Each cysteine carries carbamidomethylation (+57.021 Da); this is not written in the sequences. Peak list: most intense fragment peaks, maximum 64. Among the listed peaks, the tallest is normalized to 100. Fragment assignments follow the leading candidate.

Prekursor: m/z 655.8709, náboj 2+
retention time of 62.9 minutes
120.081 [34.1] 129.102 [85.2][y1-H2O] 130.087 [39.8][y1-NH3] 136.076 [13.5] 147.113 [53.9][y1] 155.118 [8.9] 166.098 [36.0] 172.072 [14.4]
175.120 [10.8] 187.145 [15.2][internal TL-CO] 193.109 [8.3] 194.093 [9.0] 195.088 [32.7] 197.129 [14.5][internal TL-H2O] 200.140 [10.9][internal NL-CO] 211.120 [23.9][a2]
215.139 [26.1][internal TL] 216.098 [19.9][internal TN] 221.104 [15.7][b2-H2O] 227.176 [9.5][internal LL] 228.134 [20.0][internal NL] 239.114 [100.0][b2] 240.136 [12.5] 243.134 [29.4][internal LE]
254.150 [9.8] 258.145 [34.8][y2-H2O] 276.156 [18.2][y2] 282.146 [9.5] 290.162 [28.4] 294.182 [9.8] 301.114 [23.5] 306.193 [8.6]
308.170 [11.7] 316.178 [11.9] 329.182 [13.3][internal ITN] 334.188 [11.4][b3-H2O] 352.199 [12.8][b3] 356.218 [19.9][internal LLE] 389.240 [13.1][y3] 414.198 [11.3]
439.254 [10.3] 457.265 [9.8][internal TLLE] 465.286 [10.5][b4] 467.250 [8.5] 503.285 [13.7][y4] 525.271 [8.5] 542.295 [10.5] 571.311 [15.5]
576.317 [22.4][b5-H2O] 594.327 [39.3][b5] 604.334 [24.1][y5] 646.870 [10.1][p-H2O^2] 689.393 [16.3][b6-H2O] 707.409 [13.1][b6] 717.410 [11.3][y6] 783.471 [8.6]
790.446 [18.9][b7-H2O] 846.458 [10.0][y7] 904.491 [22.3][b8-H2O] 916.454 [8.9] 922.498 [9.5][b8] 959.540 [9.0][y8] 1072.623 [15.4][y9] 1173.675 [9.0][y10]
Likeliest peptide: HTLLEITNLEK
Probability correct: 99%
Alternative assignments: none found
Error: +2.3 ppm; Share of listed intensity explained: 69%; Protein's organism: Treponema denticola; Observed mass: 1309.727 Da

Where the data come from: The sample analysed here came from Treponema denticola ATCC 35405. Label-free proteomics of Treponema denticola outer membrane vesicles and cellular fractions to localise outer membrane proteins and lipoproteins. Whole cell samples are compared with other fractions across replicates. The peptides come from proteins digested with trypsin. Instrument = Q Exactive; fragmentation = HCD.